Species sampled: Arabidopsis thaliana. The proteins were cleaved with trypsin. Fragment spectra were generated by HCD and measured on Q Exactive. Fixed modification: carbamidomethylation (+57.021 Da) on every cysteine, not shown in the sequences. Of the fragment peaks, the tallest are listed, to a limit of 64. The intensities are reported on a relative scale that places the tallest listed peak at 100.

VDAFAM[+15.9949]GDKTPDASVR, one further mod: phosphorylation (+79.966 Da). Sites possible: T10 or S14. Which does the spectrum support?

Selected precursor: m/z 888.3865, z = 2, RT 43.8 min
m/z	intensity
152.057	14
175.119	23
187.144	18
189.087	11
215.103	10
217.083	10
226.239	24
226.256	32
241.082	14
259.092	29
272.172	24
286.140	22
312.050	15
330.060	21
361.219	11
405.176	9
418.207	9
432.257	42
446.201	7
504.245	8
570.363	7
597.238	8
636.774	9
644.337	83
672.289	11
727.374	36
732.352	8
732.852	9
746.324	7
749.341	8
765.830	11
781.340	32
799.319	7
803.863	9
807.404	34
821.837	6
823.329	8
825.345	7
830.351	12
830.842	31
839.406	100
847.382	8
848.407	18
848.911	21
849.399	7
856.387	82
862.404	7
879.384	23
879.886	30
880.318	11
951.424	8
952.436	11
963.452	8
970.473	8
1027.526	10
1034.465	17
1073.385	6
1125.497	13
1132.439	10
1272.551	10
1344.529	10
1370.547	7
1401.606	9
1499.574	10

y3 at 361.219, y4 at 432.257 and y6 at 644.337 can be matched with the modification on T10, but not with it on S14. Site assignment: T10 (VDAFAM[+15.9949]GDKT[+79.9663]PDASVR).

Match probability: 99%
Fragment matches: 175.12 y1, 215.10 b2, 286.14 b3, 361.22 y3, 405.18 internal DAFA, 432.26 y4, 504.25 b5, 636.77 y11^2, 644.34 y6, 672.29 y12^2, 727.37 y7-H3PO4, 732.35 y14-H3PO4^2, 732.85 y14-H3PO4^2 M+1, 749.34 y14-CH4SO^2, 781.34 y14^2, 823.33 b8, 825.35 y7, 839.41 parent-H3PO4^2, 856.39 parent-CH4SO^2, 879.38 parent-H2O^2, 879.89 parent-H2O^2 M+1, 951.42 b9, 1027.53 y10-H3PO4, 1034.47 b10-H3PO4, 1125.50 y10, 1132.44 b10, 1344.53 b12